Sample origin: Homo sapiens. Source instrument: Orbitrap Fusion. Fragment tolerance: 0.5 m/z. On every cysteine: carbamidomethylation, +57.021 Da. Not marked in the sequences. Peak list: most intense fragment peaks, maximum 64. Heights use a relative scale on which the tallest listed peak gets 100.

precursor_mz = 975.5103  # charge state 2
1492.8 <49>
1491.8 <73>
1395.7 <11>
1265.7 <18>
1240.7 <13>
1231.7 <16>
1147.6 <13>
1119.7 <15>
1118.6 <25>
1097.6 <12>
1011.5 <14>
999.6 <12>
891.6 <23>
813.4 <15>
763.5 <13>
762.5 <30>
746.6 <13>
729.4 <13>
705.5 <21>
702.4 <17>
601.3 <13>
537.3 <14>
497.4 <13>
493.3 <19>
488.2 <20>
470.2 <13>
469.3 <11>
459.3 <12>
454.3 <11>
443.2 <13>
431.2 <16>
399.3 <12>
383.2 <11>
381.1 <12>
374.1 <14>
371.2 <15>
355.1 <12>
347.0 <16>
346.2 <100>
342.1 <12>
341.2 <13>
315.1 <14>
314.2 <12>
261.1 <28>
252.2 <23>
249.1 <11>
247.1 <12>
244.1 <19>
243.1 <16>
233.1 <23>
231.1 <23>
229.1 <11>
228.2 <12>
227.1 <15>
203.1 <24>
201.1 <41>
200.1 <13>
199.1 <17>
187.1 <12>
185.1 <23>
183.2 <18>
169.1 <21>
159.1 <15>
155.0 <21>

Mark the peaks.
y1 +K(+8.01) at 155.0 | y2 +P at 252.2 | y4 +LQ at 493.3 | y6 +PD at 705.5 | y7 +G at 762.5 | y8 +E at 891.6 | y10 +NL at 1118.6 | y11 +L at 1231.7 | y13 +PY at 1491.8 | y13(2+) at 746.6 | b2 +VM at 231.1 | b3 +D at 346.2 | b4 +I at 459.3 | a2 at 203.1 | a4 at 431.2 | y7 iso1 at 763.5 | y10 iso1 at 1119.7 | y13 iso1 at 1492.8

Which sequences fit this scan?
VMDIPYLNLEGPDLQPK(+8.01)
Posterior probability: 0.99

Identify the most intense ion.
m/z 346.2 is due to b3, that is, the first 3 residues (VMD), charge 1+.

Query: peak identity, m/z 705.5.
For m/z 705.5, the assignment is y6: the last 6 residues (PDLQPK), charge 1+.

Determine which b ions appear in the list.
b2, b3 and b4.

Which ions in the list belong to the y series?
y1, y2, y4, y6, y7, y8, y10, y11 and y13.